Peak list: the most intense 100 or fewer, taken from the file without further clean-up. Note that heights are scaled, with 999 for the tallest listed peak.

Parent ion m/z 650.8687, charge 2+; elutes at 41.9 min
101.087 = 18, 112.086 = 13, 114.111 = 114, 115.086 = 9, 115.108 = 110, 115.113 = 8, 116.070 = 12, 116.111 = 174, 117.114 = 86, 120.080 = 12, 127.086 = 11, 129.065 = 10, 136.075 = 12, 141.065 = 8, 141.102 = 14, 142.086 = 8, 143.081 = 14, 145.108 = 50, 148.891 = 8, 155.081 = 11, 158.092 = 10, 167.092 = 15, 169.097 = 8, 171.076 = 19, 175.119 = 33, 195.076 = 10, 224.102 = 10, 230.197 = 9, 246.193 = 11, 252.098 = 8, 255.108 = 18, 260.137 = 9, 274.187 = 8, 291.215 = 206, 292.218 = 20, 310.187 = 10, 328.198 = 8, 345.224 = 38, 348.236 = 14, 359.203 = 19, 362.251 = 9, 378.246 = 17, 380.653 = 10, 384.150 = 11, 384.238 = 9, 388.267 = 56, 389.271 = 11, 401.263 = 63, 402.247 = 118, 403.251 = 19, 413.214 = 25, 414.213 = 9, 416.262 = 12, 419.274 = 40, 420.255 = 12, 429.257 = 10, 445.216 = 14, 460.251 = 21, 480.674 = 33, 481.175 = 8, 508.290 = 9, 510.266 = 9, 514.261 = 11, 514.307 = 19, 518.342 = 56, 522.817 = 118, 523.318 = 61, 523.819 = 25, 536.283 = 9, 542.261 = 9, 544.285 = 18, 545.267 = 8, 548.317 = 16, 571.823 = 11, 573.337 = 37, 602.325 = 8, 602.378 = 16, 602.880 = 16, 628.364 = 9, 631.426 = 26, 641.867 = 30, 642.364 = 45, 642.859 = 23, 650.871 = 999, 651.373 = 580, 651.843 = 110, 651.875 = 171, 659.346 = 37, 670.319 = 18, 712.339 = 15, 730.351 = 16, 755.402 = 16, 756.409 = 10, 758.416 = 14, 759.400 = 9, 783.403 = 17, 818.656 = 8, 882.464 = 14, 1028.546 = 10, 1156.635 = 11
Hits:
1. [+42.0106]-VDREQLVQK[+144.1021] - very strong, 99%
PTMs: acetylation on the N-terminus and an iTRAQ 4-plex tag on K9
Chemical formula: C53[13C]3H97N16[15N]O18
Calculated mass: 1299.7268 Da
Precursor mass error: -3.1 ppm
Intensity explained: 76%
Bond coverage: 8 of 8
From protein: 14-3-3 protein gamma (YWHAG, P61981)
Position in protein: 2-10
Organism: Homo sapiens
Order not fixed by the main ion series: none
Peak labels: Imm-R-NH3 (112.09) | reporter (114.11) | reporter (115.11) | reporter (115.11) | reporter (116.11) | reporter (117.11) | b1 (142.09) | tag ion (145.11) | y1-NH3 (274.19) | y1 (291.22) | y1 M+1 (292.22) | y2-H2O (401.26) | y2-NH3 (402.25) | y2-NH3 M+1 (403.25) | b3 (413.21) | b3 M+1 (414.21) | y2 (419.27) | a4 (514.26) | y7-NH3++ (514.31) | y3 (518.34) | y7++ (522.82) | y7++ M+1 (523.32) | y7++ M+2 (523.82) | b4 (542.26) | y8-NH3++ (571.82) | y4 (631.43) | precursor-H2O++ (641.87) | precursor-NH3++ (642.36) | precursor++ (650.87) | precursor++ M+1 (651.37) | precursor++ M+2 (651.88) | b5 (670.32) | a6 (755.40) | a6 M+1 (756.41) | b6 (783.40) | b7 (882.46)

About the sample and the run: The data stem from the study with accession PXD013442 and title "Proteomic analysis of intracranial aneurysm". The sample derives from Homo sapiens. Conditions of this sample: material: brain vessel tissue; groups in itraq mix: control and three intracranial aneurysm subgroups (pooled). The protein sample was treated with trypsin for digestion. MS instrument: LTQ Orbitrap | fragmentation: HCD.